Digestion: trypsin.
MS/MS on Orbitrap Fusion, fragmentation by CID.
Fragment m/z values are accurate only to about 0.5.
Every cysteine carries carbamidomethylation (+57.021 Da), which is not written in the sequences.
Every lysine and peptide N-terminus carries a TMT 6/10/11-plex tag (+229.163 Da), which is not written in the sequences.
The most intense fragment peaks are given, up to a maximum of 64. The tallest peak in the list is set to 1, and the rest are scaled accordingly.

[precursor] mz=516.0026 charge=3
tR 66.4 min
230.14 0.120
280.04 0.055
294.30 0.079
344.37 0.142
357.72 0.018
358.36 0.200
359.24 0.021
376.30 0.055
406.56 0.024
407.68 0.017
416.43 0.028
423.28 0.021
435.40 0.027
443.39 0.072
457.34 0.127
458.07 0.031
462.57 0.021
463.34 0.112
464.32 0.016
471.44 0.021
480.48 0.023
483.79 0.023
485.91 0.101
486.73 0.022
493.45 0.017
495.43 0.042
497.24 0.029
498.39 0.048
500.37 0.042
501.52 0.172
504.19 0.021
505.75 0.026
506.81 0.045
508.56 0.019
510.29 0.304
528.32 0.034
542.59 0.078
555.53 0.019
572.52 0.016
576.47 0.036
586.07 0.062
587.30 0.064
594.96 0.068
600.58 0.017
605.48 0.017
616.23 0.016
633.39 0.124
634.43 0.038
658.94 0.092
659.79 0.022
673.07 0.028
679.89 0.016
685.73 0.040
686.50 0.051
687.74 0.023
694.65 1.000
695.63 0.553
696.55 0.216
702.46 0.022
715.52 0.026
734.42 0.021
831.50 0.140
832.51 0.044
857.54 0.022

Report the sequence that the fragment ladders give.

Taking the precursor at m/z 516.0026 with its charge of 3+, we get a neutral mass of 1544.986 Da.

y ladder as read from the C-terminus, with water plus a proton (19.018) as the base:
y1 376.30: +357.28 = K(+229.16)
y2 463.34: +87.04 = S
y3 576.47: +113.13 = L/I
y4 633.39: +56.92 = G
y5 734.42: +101.03 = T
y6 831.50: +97.08 = P
MH+ minus the last y ion: 714.49 = a gap that fits K(+229.16) + Q, after taking off the terminal +229.16 (order open)

Putting the steps together: (714.49 Da)PTGLSK. This is not a full sequence. Read L as L or I.

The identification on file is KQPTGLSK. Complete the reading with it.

714.49 Da is (+229.16)-K(+229.16)Q, whose residues add up to 714.479.
Calculated mass 1544.986 Da; observed 1544.986 Da.

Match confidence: firm
Assigned peaks: prec-H2O^3+ at 510.29 | b2^2+ at 358.36 | y6 at 831.50 | b4^2+ at 457.34 | y4 at 633.39 | y2 at 463.34 | b5^2+ at 485.91 | y1 at 376.30 | y6 isotope at 832.51 | y4 isotope at 634.43 | y3 at 576.47 | y6^2+ at 416.43 | b2 at 715.52 | y5 at 734.42 | y2 isotope at 464.32